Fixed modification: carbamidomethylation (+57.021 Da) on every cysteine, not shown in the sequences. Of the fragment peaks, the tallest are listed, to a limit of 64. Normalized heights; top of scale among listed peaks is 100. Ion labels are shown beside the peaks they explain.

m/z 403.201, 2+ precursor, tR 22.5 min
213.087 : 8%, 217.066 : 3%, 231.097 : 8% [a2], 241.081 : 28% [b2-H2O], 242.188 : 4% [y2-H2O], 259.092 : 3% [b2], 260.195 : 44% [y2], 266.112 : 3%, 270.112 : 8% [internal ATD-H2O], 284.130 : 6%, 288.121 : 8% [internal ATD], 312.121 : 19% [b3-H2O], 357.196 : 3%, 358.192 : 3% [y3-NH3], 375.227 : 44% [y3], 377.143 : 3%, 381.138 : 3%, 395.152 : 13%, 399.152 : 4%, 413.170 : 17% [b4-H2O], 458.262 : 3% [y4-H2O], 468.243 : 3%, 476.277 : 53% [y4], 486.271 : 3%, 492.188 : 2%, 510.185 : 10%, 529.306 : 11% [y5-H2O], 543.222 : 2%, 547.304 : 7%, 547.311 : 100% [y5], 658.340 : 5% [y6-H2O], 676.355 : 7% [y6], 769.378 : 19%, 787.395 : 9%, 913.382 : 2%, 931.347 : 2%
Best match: EEATDLK [very high]
Modifications: none
Chemical formula: C33H56N8O15
Calculated mass: 804.3865 Da
Matched intensity: 78%
Bonds covered: 5 of 6
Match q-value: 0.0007
Order taken from the database: L6-K7

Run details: This sample is of Xenopus laevis origin. Experimental condition: material: chromatin immunoprecipitate from sperm nuclei replicated in egg extract; extract: formaldehyde cross-linked chromatin immunoprecipitation, in-gel tryptic digest. Cleaved with trypsin. For these measurements the instrument was TripleTOF 4600.